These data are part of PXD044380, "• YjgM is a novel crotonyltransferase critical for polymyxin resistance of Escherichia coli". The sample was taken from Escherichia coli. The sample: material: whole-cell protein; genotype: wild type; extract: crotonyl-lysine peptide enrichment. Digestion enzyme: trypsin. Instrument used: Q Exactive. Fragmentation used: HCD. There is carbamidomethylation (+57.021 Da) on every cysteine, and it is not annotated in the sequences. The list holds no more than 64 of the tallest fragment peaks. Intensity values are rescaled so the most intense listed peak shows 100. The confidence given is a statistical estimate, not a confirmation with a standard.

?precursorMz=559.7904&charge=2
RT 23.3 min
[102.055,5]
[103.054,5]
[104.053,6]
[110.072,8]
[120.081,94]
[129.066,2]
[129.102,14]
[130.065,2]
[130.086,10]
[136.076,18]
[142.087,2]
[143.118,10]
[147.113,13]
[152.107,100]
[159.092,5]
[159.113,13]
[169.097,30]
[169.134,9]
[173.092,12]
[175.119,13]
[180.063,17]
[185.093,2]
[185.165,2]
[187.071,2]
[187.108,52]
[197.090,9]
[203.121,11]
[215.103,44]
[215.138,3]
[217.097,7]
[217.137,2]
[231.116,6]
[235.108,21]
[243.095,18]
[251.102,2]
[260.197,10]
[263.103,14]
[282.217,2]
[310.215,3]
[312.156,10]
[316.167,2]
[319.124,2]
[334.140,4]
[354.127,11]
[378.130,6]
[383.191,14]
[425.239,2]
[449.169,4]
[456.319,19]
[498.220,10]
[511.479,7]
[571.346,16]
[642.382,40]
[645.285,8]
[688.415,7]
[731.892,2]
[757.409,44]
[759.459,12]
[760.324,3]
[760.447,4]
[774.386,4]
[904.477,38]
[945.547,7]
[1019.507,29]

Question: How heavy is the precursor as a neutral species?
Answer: Taking the proton mass 1.00728 off the m/z and then multiplying by 2 gives 1117.566 Da.

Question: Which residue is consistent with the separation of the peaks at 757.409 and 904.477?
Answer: The residue matching the gap of 147.068 is phenylalanine (F), residue mass 147.068.

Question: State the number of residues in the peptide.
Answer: 9 amino acid residues.

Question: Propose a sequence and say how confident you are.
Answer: VDFDADK(+68.03)LK
Estimated confidence: 99%
Could also be: none in contention

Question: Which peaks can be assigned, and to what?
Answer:
y1 147.113
y2 260.197
y3 456.319
y4 571.346
y5 642.382
y6 757.409
y7 904.477
y8 1019.507
b2 215.103
y1-H2O 129.102
y1-NH3 130.086
b2-H2O 197.090
a2 187.108
internal DA 187.071
internal DF-CO 235.108
internal DF 263.103
internal K(+68.03)L-CO 282.217
internal K(+68.03)L 310.215
internal DK(+68.03) 312.156
internal FDA 334.140
internal DFD 378.130
internal ADK(+68.03) 383.191
internal DK(+68.03)L 425.239
internal DFDA 449.169
internal DADK(+68.03) 498.220
Imm-F 120.081

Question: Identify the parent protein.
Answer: Large ribosomal subunit protein uL1 (rplA, P0A7L2), residues 178 to 186.